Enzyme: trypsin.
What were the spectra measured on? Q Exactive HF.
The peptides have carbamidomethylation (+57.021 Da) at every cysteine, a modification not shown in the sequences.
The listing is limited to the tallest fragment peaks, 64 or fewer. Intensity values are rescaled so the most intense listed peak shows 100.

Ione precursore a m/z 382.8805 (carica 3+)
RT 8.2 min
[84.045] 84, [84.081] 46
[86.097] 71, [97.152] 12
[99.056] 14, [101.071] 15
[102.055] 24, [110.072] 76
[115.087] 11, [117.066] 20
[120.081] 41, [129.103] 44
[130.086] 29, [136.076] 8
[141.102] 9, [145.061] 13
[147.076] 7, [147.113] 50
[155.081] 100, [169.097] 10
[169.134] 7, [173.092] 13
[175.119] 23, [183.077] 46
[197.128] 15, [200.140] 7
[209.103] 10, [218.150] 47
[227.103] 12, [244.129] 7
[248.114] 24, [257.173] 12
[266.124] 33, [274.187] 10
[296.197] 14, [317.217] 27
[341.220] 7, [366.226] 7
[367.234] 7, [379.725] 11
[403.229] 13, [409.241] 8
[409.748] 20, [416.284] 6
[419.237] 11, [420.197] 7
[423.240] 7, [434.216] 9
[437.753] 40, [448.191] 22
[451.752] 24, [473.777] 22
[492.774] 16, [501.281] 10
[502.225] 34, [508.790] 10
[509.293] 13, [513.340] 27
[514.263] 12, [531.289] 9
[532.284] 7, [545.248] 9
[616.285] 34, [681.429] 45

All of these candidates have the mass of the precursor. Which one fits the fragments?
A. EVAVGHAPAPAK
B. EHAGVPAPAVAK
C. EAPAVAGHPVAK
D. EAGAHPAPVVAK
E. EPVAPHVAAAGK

D: EAGAHPAPVVAK. Count of matched b and y ions: 3 for A, 4 for B, 5 for C, 11 for D and 3 for E.

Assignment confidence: 99%
Peak labels:
84.045	E-H2O immonium
84.081	K-NH3 immonium
102.055	a1
110.072	H immonium
129.103	y1-H2O
130.086	y1-NH3
147.113	y1
173.092	a2
183.077	b2-H2O
200.140	y2-H2O
218.150	y2
257.173	y5²⁺
266.124	internal GAH
296.197	internal PVV
317.217	y3
341.220	y7²⁺
367.234	internal APVV
409.748	y8²⁺
416.284	y4
448.191	b5-H2O
473.777	y10²⁺
509.293	y11²⁺
513.340	y5
545.248	b6-H2O
616.285	b7-H2O
681.429	y7